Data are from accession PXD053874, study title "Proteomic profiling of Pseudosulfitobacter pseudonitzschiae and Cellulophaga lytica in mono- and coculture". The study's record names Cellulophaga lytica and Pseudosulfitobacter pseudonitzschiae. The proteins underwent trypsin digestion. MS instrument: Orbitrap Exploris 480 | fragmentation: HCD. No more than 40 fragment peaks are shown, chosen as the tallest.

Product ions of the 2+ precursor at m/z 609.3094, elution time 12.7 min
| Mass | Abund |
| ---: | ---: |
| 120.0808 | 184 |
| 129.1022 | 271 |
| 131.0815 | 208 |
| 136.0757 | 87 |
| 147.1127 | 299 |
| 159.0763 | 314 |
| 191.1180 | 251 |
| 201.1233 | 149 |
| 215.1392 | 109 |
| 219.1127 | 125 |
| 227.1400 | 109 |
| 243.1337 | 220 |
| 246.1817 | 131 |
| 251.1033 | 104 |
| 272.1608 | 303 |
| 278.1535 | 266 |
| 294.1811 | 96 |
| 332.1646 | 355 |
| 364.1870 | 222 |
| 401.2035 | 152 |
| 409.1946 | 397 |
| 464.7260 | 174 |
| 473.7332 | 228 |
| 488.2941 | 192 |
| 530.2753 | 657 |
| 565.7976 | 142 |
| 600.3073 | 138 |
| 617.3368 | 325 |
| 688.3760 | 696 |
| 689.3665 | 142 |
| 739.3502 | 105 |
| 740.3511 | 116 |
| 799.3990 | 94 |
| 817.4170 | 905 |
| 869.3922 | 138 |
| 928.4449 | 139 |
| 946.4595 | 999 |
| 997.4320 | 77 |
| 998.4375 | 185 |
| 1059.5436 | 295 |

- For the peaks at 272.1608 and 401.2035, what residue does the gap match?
  Peak-to-peak difference 129.0427; matches glutamate (E), residue mass 129.0426.

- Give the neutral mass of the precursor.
  In daltons, 1216.604, from (m/z − 1.00728) × 2.

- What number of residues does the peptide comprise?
  11 residues in total.

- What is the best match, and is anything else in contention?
  SALEEAENARK [very high]

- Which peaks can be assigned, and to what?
  147.1127 -> y_1 | 488.2941 -> y_4 | 617.3368 -> y_5 | 688.3760 -> y_6 | 817.4170 -> y_7 | 946.4595 -> y_8 | 473.7332 -> y_8(2+) | 1059.5436 -> y_9 | 530.2753 -> y_9(2+) | 565.7976 -> y_10(2+) | 159.0763 -> b_2 | 272.1608 -> b_3 | 401.2035 -> b_4 | 129.1022 -> y_1-18 | 799.3990 -> y_7-18 | 928.4449 -> y_8-18 | 464.7260 -> y_8-18(2+) | 131.0815 -> a_2 | 600.3073 -> precursor-18(2+) | 215.1392 -> internal LE-28 | 243.1337 -> internal LE